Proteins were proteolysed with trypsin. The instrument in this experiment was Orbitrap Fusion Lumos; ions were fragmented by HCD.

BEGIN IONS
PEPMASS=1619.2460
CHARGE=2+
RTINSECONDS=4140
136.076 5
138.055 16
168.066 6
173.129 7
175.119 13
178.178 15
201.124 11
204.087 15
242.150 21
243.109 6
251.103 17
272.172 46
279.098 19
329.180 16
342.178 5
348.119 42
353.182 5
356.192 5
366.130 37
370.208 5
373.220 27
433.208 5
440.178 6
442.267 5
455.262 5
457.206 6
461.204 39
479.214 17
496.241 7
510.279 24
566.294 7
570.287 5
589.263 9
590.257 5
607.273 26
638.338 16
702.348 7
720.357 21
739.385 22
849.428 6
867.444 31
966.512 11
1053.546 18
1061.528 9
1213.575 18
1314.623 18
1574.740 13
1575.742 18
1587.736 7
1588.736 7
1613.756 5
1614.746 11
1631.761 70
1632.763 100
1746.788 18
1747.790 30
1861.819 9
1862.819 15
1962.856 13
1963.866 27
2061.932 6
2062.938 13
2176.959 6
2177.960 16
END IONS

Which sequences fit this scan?
  DYSLQIQNVDVTDDGPYTC(+57.02)SVQTQHTPR: confident

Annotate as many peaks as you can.
m/z 175.12: y1
m/z 272.17: y2
m/z 373.22: y3
m/z 510.28: y4
m/z 638.34: y5
m/z 739.39: y6
m/z 867.44: y7
m/z 966.51: y8
m/z 1053.55: y9
m/z 1213.58: y10
m/z 1314.62: y11
m/z 1574.74: y13
m/z 1631.76: y14
m/z 1746.79: y15
m/z 1861.82: y16
m/z 1962.86: y17
m/z 2061.93: y18
m/z 2176.96: y19
m/z 279.10: b2
m/z 366.13: b3
m/z 479.21: b4
m/z 607.27: b5
m/z 720.36: b6
m/z 1061.53: b9
m/z 356.19: y3-NH3
m/z 849.43: y7-H2O
m/z 1613.76: y14-H2O
m/z 1614.75: y14-NH3
m/z 348.12: b3-H2O
m/z 461.20: b4-H2O
m/z 589.26: b5-H2O
m/z 702.35: b6-H2O
m/z 251.10: a2
m/z 173.13: int. SL-CO
m/z 201.12: int. SL
m/z 242.15: int. LQ
m/z 243.11: int. QN
m/z 329.18: int. SLQ
m/z 342.18: int. QNV
m/z 370.21: int. QIQ
m/z 442.27: int. SLQI
m/z 455.26: int. IQNV
m/z 457.21: int. QNVD
m/z 136.08: imm(Y)
m/z 1575.74: y13 M+1
m/z 1632.76: y14 M+1
m/z 1747.79: y15 M+1
m/z 1862.82: y16 M+1
m/z 1963.87: y17 M+1
m/z 2062.94: y18 M+1
m/z 2177.96: y19 M+1